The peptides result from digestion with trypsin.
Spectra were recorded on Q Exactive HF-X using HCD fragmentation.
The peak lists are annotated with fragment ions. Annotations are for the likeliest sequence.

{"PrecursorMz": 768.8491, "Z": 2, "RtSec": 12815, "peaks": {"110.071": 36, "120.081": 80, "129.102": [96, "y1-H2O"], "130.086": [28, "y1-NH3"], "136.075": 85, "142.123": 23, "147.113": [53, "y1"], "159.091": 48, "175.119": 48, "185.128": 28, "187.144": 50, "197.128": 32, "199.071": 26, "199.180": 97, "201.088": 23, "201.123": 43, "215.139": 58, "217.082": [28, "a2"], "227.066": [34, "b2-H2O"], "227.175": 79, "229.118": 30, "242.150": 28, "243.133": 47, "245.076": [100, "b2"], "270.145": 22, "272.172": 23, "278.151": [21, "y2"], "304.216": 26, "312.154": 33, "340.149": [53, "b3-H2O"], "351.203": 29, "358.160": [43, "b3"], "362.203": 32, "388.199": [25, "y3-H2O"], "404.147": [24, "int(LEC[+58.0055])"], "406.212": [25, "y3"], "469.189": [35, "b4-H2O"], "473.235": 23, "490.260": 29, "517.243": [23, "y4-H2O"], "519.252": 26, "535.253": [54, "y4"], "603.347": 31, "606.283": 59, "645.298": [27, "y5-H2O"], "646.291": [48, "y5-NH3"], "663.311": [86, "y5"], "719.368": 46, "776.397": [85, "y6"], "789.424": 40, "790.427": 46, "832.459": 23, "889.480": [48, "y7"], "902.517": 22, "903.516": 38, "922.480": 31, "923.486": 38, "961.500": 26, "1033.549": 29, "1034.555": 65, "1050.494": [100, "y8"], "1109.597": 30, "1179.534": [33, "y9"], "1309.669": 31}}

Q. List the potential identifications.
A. EDLEC[+58.0055]LIQEQMK [0.99]